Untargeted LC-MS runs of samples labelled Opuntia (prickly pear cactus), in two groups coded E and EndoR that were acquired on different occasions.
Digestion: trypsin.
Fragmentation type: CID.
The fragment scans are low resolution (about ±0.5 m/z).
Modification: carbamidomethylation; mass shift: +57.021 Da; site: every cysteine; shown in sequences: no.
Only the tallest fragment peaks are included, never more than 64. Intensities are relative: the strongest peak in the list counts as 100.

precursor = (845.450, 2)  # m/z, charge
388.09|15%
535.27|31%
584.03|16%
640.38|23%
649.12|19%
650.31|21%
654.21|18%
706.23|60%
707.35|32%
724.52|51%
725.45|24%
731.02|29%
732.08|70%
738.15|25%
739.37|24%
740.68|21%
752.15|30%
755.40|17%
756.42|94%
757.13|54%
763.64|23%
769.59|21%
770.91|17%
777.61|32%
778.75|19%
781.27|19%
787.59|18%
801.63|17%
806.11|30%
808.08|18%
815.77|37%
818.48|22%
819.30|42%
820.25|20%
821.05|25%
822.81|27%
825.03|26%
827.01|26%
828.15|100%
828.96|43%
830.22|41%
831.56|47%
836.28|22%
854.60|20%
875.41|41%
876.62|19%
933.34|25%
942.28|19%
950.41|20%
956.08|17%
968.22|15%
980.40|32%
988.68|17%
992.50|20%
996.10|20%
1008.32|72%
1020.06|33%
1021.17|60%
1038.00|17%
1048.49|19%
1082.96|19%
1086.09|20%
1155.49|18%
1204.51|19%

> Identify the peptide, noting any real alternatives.
LNSELLSNLGNFVNR
How sure: confident

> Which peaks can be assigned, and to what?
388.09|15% [y3]
535.27|31% [y4]
584.03|16% [none]
640.38|23% [none]
649.12|19% [y5]
650.31|21% [none]
654.21|18% [none]
706.23|60% [y6]
707.35|32% [y6 isotope]
724.52|51% [none]
725.45|24% [none]
731.02|29% [none]
732.08|70% [y13^2+]
738.15|25% [none]
739.37|24% [none]
740.68|21% [none]
752.15|30% [none]
755.40|17% [none]
756.42|94% [none]
757.13|54% [b7]
763.64|23% [none]
769.59|21% [none]
770.91|17% [none]
777.61|32% [none]
778.75|19% [none]
781.27|19% [none]
787.59|18% [none]
801.63|17% [none]
806.11|30% [none]
808.08|18% [none]
815.77|37% [none]
818.48|22% [none]
819.30|42% [y7]
820.25|20% [y7 isotope]
821.05|25% [none]
822.81|27% [none]
825.03|26% [none]
827.01|26% [none]
828.15|100% [none]
828.96|43% [none]
830.22|41% [none]
831.56|47% [none]
836.28|22% [p-H2O^2+]
854.60|20% [none]
875.41|41% [none]
876.62|19% [none]
933.34|25% [y8]
942.28|19% [none]
950.41|20% [none]
956.08|17% [none]
968.22|15% [none]
980.40|32% [none]
988.68|17% [none]
992.50|20% [none]
996.10|20% [none]
1008.32|72% [none]
1020.06|33% [none]
1021.17|60% [none]
1038.00|17% [none]
1048.49|19% [none]
1082.96|19% [none]
1086.09|20% [none]
1155.49|18% [b11]
1204.51|19% [none]

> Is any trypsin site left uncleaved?
No.